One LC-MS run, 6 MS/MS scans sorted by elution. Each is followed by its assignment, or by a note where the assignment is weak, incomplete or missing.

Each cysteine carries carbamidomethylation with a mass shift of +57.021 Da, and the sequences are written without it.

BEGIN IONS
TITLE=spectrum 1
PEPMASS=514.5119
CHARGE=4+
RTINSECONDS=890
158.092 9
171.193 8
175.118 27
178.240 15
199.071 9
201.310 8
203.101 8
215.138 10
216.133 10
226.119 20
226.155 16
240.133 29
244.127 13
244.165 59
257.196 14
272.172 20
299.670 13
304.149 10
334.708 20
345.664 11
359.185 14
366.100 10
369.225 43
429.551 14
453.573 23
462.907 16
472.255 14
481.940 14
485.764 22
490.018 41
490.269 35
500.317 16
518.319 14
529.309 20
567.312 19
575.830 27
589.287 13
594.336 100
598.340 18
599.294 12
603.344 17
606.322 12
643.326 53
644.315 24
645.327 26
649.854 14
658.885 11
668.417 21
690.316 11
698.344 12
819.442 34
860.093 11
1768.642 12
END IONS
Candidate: [-17.0265]-QKHTETVDKGLS[+79.9663]PAQKPK
Assignment confidence: 0.90
Close rivals: none in contention
Peak assignments:
203.101,b5^3
226.155,y2-H2O
240.133,b2
244.165,y2
304.149,b5^2
334.708,y6^2
345.664,b6-H2O^2
359.185,b3-H2O
369.225,y7-H3PO4^2
490.018,parent-H3PO4^4
490.269,parent-H3PO4^4+i
500.317,y4
518.319,y10-H3PO4^2
567.312,y10^2
575.830,y11-H3PO4^2
645.327,b12-H3PO4^2
668.417,y6
690.316,b6-H2O

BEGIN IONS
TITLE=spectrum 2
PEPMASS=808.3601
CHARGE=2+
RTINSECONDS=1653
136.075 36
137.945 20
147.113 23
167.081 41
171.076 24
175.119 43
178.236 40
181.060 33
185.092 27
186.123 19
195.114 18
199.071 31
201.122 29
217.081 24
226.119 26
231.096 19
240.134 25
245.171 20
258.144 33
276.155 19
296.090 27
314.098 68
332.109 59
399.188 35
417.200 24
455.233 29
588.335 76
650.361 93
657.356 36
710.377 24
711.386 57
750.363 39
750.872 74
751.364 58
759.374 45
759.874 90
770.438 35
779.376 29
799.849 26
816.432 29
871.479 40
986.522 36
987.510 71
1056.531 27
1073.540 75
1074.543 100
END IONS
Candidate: ESDLSDTLS[+79.9663]PSKEK
Assignment confidence: 0.99
Close rivals: none in contention
Peak assignments:
147.113,y1
199.071,b2-H2O
217.081,b2
258.144,y2-H2O
276.155,y2
314.098,b3-H2O
332.109,b3
417.200,internal LSDT
588.335,y5
657.356,y6-H3PO4
759.374,parent-H3PO4^2
770.438,y7-H3PO4
799.849,parent-NH3^2
986.522,y9-H3PO4
1073.540,y10-H3PO4
1074.543,y10-H3PO4+i

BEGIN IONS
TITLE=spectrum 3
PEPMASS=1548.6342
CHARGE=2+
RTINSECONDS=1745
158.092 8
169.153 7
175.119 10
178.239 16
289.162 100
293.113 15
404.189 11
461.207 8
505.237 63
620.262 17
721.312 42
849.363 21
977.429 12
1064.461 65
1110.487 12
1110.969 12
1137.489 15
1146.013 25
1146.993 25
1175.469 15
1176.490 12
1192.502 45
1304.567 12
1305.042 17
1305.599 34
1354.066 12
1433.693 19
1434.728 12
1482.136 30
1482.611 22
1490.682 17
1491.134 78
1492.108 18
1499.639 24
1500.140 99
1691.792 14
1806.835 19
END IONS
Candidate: EYVSNDAT[+79.9663]QSDDEEKLQSQQTDTDGGR
Assignment confidence: 0.50
Close rivals: EYVSNDATQS[+79.9663]DDEEKLQSQQTDTDGGR (0.45)
Positional isomers that this scan does not fully resolve.
Peak assignments, assuming the first:
158.092,y1-NH3
175.119,y1
289.162,y3
293.113,b2
404.189,y4
461.207,b4-H2O
505.237,y5
620.262,y6
721.312,y7
849.363,y8
977.429,y9
1064.461,y10
1110.487,y20-H3PO4^2
1146.013,y21-H3PO4^2
1305.599,y12
1433.693,y13
1499.639,parent-H3PO4^2
1691.792,y15

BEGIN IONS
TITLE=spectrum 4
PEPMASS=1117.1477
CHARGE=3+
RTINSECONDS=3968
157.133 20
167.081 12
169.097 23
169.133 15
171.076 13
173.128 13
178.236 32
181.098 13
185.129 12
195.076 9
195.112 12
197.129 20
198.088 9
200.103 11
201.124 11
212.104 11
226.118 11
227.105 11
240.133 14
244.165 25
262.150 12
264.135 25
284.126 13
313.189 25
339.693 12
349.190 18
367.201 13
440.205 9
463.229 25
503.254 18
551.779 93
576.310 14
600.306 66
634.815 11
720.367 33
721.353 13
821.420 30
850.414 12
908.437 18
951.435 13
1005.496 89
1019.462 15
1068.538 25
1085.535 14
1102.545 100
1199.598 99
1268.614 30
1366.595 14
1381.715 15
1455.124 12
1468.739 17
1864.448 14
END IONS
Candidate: AIQAGCS[+79.9663]QEEDSVSLQSLS[+79.9663]PPPSTGSLSNSR
Assignment confidence: 0.50
Close rivals: AIQAGCSQEEDS[+79.9663]VSLQSLS[+79.9663]PPPSTGSLSNSR (0.25); AIQAGCSQEEDSVS[+79.9663]LQSLS[+79.9663]PPPSTGSLSNSR (0.20)
Positional isomers that this scan does not fully resolve.
Peak assignments, assuming the first:
157.133,a2
173.128,internal SL-CO
185.129,b2
195.112,internal PP
200.103,internal QA
201.124,internal SL
262.150,y2
313.189,b3
367.201,b4-NH3
463.229,y4
503.254,y10^2
551.779,y11^2
576.310,y5
600.306,y12^2
634.815,y13-H3PO4^2
720.367,y7
821.420,y8
908.437,y9
1005.496,y10
1085.535,y11-NH3
1102.545,y11
1199.598,y12
1268.614,y13-H3PO4
1366.595,y13
1381.715,y14-H3PO4
1455.124,y26^2
1468.739,y15-H3PO4

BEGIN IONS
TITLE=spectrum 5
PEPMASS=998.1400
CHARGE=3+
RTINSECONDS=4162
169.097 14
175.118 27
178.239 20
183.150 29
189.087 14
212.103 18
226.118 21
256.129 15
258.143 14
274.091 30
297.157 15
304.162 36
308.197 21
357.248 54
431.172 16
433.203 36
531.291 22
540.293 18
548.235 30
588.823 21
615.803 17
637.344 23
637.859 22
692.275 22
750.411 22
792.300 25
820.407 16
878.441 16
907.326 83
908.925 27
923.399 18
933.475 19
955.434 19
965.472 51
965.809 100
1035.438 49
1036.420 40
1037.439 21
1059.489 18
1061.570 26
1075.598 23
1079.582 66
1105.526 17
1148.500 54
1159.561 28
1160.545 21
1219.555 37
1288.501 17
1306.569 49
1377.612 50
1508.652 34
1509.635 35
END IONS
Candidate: AVS[+79.9663]EVVRPASTPPIMASAIKDEDDEER
Assignment confidence: 0.50
Close rivals: AVSEVVRPAS[+79.9663]TPPIMASAIKDEDDEER (0.25); AVSEVVRPAST[+79.9663]PPIMASAIKDEDDEER (0.20)
Positional isomers that this scan does not fully resolve.
Peak assignments, assuming the first:
169.097,internal PA
175.118,y1
189.087,internal ST
256.129,internal PAS
304.162,y2
308.197,internal PPI
433.203,y3
540.293,b11-H3PO4^2
548.235,y4
588.823,b12-H3PO4^2
637.344,b13-H3PO4^2
792.300,y6
878.441,b17-H2O^2
907.326,y7
965.472,parent-H3PO4^3
965.809,parent-H3PO4^3+i
1035.438,y8
1059.489,b10-NH3
1079.582,b11-H3PO4
1148.500,y9
1159.561,b11-H2O
1160.545,b11-NH3
1219.555,y10
1306.569,y11
1377.612,y12
1508.652,y13

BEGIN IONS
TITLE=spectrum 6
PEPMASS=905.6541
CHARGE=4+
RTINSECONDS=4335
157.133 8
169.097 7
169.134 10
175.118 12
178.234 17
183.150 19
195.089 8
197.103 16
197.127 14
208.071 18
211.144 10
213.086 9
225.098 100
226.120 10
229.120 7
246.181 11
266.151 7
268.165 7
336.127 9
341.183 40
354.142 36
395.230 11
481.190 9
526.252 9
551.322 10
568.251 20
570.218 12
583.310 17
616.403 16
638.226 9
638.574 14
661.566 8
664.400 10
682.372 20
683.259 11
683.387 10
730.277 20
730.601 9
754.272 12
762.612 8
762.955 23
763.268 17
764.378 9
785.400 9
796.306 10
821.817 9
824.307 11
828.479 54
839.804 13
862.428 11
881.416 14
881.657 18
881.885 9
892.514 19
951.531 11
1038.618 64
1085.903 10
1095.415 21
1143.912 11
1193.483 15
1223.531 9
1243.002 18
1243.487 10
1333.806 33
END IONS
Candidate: SHETDGGS[+79.9663]AHGDEEDDGPHFEPVVPLPDKIEVK
Assignment confidence: 0.85
Close rivals: none in contention
Peak assignments:
197.103,a2
225.098,b2
246.181,y2
336.127,b3-H2O
341.183,internal PDK
354.142,b3
481.190,b10-H3PO4^2
551.322,internal PLPDK
570.218,b5
583.310,internal PDKIE
616.403,y5
664.400,internal PLPDKI
682.372,internal PDKIEV
828.479,y7
1038.618,y9
1333.806,y12

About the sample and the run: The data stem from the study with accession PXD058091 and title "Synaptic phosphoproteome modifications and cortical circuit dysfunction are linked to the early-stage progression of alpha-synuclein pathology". Derived from Mus musculus. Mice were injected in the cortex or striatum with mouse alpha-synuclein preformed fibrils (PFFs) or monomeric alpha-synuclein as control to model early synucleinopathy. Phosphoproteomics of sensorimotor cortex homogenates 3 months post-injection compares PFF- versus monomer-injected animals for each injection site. Cortex homogenized in ammonium bicarbonate with inhibitors, acetone precipitated, reduced/alkylated (iodoethanol), barocycler trypsin digestion, C18 desalting, PolyMAC phosphopeptide enrichment; nanoLC C18 160-min gradient, Orbitrap Fusion Lumos DDA HCD. Recorded for this sample: strain: C57; material: sensorimotor cortex homogenate; treatment: alpha-synuclein preformed fibrils; time: 3 months post-injection; extract: phosphopeptide enrichment (PolyMAC). Protease for the digest: trypsin. Instrument: Orbitrap Fusion Lumos; fragmentation: HCD.